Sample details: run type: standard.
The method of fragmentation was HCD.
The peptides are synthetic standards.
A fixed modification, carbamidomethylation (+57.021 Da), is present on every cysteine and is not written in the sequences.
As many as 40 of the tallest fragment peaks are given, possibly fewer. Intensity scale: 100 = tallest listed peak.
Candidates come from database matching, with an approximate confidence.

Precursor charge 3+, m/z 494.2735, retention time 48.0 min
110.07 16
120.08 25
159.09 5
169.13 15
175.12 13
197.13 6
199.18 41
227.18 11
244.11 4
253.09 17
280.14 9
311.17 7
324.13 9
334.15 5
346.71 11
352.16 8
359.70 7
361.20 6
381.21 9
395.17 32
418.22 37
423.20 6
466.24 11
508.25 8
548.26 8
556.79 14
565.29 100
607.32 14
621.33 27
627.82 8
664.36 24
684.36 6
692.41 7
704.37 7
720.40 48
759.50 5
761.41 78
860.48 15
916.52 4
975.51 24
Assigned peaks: 110.07: H immonium | 120.08: F immonium | 159.09: W immonium | 169.13: internal VP-CO | 175.12: y1 | 197.13: internal VP | 199.18: a2 | 227.18: b2 | 244.11: internal GW | 253.09: internal HD | 280.14: internal AAH | 311.17: b6(2+) | 324.13: internal AHD | 352.16: internal HDV | 361.20: y2 | 381.21: y6(2+) | 395.17: internal AAHD | 418.22: y3 | 423.20: internal AHDV | 548.26: y4-NH3 | 556.79: y9(2+) | 565.29: y4 | 621.33: b6 | 627.82: y11(2+) | 664.36: y5 | 684.36: y12(2+) | 692.41: a7 | 720.40: b7 | 761.41: y6 | 860.48: y7 | 916.52: b9 | 975.51: y8
Sequences that fit:
* LLAAHDVPVFGWR (prob. 99%)
Modified residues: none
Mass error: +0.0 ppm
Bonds covered: 11 of 12
Measured neutral mass: 1479.799 Da